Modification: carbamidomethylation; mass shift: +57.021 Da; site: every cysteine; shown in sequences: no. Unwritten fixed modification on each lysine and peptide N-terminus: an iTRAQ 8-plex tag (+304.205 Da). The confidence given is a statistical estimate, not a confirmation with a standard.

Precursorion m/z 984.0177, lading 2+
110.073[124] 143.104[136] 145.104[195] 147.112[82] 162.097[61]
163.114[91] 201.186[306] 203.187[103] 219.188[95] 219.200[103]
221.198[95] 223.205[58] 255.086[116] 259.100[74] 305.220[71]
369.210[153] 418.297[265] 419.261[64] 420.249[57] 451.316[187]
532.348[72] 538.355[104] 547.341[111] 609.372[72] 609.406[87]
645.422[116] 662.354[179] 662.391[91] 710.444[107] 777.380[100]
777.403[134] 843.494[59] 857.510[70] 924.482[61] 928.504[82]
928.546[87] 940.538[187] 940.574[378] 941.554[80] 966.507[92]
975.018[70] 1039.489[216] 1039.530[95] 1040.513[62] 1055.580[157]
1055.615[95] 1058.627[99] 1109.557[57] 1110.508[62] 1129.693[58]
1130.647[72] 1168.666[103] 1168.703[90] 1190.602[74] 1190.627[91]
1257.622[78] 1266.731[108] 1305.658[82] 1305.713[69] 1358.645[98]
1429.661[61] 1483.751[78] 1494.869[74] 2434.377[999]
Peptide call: LEDDFDAFTASK
Posterior probability: 0.99
Not ruled out: none found
Modifications: only the fixed ones | Chemical formula: C74[13C]14H135N19[15N]2O29 | Calculated monoisotopic mass: 1966.0145 Da | Precursor mass error: +3.2 ppm | Cleavages seen: 10 of 11 | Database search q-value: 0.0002 | Species: Arachis hypogaea | Measured neutral mass: 1966.021 Da | Residues the ladder does not order: F5-D6
Marked peaks:
418.30: b1
451.32: y1
538.36: y2
547.34: b2
662.35: b3
710.44: y4
777.40: b4
857.51: y5
928.55: y6
975.02: p-H2O(2+)
1039.49: b6
1110.51: b7
1190.63: y8
1305.66: y9
1358.65: b9
1429.66: b10

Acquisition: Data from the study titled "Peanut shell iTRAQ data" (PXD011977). The origin of the sample is Arachis hypogaea. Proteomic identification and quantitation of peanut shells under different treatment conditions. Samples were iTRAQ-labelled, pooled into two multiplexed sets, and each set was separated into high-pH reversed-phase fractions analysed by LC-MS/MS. The sample: run type: fraction series; material: shell; extract: high-pH reversed-phase peptide fraction; itraq channels: mixed treatment conditions. Digestion: trypsin. The instrument in this experiment was TripleTOF 5600.